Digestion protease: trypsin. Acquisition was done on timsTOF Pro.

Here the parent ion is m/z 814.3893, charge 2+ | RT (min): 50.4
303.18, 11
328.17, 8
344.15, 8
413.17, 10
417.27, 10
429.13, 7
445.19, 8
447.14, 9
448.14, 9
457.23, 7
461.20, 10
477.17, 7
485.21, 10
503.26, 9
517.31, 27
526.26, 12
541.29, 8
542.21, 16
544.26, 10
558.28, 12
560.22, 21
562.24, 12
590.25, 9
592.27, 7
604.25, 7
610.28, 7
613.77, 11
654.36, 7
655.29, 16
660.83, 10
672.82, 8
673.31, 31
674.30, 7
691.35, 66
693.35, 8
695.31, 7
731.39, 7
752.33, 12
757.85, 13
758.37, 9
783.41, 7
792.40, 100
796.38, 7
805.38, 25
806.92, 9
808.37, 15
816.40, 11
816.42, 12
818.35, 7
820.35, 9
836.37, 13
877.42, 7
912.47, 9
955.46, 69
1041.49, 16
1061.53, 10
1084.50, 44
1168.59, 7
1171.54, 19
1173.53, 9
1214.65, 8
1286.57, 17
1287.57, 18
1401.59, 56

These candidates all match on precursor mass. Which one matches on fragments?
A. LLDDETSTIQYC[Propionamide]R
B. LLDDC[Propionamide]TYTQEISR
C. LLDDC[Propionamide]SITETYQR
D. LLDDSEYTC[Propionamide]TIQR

Choice D, LLDDSEYTC[Propionamide]TIQR. Matches among the b and y ions: 5 for A, 5 for B, 6 for C and 14 for D.

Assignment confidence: near certain, 99%
Assignments: 303.18 [y2 +QR], 517.31 [y4 +TI], 691.35 [y5 +C[Propionamide]], 792.40 [y6 +T], 955.46 [y7 +Y], 1084.50 [y8 +E], 1171.54 [y9 +S], 1286.57 [y10 +D], 1401.59 [y11 +D], 757.85 [y12++ +L], 457.23 [b4], 544.26 [b5 +S], 673.31 [b6 +E], 836.37 [b7 +Y], 655.29 [b6-H2O], 818.35 [b7-H2O], 808.37 [a7], 805.38 [precursor-H2O++], 447.14 [internal-DDSE], 1287.57 [y10 M+1]